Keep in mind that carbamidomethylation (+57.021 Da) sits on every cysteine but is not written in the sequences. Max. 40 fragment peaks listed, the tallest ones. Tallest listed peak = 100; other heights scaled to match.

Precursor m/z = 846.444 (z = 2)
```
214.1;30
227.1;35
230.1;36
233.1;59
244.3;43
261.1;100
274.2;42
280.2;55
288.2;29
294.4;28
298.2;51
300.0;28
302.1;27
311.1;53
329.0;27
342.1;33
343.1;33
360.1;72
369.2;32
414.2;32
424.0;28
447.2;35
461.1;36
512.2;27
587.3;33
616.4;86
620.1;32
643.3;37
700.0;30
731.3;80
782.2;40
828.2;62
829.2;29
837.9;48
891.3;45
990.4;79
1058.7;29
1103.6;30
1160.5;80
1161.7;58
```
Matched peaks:
mz,ion
288.2,y2
731.3,y7
891.3,y8
990.4,y9
1103.6,y10
1160.5,y11
261.1,b2
360.1,b3
461.1,b4
512.2,y5-NH3
342.1,b3-H2O
233.1,a2
616.4,y6 or y12^2
1161.7,y11+i
Suggested sequence: YPVTAGLVCDSALGLR
Certainty: almost certain, 99%
Other candidates: -
Modifications: only the fixed ones
Elemental formula: C74H122N20O23S
Theoretical neutral mass: 1690.8712 Da
Intensity explained: 46%
Cleavages seen: 9 of 15
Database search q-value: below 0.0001
Order not fixed by the main ion series: Y1-P2, D10-G14, L15-R16

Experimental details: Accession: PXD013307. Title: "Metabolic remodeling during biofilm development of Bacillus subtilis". This one is from Bacillus subtilis subsp. subtilis NCIB 3610 = ATCC 6051 = DSM 10. Experimental condition: strain: NCIB 3610; material: pellicle biofilm cells; time: 32 h. Digested with trypsin. How were the ions fragmented? By HCD. MS2 resolution: low (0.5 m/z tolerance).